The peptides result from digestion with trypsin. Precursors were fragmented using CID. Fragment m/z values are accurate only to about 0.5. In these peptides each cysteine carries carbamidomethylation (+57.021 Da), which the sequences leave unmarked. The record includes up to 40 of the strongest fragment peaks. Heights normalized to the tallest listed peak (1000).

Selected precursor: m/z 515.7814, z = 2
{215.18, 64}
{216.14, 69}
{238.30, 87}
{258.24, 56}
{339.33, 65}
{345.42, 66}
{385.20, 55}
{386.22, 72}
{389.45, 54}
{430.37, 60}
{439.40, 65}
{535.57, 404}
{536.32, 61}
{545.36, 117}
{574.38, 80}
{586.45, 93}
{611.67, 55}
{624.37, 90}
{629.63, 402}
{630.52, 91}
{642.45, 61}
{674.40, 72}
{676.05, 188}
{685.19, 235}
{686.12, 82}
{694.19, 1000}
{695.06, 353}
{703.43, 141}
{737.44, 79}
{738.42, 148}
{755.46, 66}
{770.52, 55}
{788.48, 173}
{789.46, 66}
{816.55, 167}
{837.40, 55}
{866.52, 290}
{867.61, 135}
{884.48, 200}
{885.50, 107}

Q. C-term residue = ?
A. That is lysine (K).

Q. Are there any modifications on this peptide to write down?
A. No, there is none to report.

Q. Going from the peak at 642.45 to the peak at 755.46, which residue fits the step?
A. Gap 113.01: leucine or isoleucine (L/I), residue mass 113.08.

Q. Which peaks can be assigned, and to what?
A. 866.52 (b7-H2O) | 884.48 (b7) | 788.48 (y6) | 738.42 (b6-NH3) | 867.61 (b7-H2O isotope) | 545.36 (y4) | 885.50 (b7 isotope) | 624.37 (b5-H2O) | 737.44 (b6-H2O) | 674.40 (y5) | 789.46 (y6 isotope) | 755.46 (b6) | 339.33 (b3-H2O) | 215.18 (a2) | 642.45 (b5) | 258.24 (y2-H2O) | 770.52 (y6-H2O) | 389.45 (y3)

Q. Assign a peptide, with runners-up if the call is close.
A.
* ELNERLEK | almost certain

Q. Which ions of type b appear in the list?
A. b5, b6 and b7.